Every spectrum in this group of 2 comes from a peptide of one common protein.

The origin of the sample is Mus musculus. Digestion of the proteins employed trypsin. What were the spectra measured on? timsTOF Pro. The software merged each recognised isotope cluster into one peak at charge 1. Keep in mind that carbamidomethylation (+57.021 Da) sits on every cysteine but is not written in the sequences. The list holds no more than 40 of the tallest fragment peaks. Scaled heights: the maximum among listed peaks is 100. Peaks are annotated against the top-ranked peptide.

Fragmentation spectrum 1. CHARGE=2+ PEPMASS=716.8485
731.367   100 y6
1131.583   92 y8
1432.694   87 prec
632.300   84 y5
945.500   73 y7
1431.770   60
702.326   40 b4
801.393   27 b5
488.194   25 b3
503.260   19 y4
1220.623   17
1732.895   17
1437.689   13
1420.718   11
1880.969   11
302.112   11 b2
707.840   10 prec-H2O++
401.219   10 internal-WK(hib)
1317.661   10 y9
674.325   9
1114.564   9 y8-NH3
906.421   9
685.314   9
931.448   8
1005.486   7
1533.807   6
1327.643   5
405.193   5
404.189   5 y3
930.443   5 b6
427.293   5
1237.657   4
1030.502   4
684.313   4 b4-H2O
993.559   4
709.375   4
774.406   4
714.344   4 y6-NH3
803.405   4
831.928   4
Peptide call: DWWK(hib)VEVNDR, probability 0.90

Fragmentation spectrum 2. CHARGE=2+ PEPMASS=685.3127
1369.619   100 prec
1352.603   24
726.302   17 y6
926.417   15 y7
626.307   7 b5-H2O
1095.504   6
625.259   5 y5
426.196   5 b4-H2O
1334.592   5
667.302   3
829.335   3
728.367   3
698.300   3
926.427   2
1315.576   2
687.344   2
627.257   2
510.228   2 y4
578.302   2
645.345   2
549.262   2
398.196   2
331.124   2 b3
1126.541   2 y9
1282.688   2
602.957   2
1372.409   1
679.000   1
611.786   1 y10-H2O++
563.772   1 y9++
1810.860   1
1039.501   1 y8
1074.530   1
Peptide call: ENSLK(lac)TDDYGR, probability 0.90

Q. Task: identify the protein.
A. Spectrin alpha chain, non-erythrocytic 1 (Sptan1, P16546).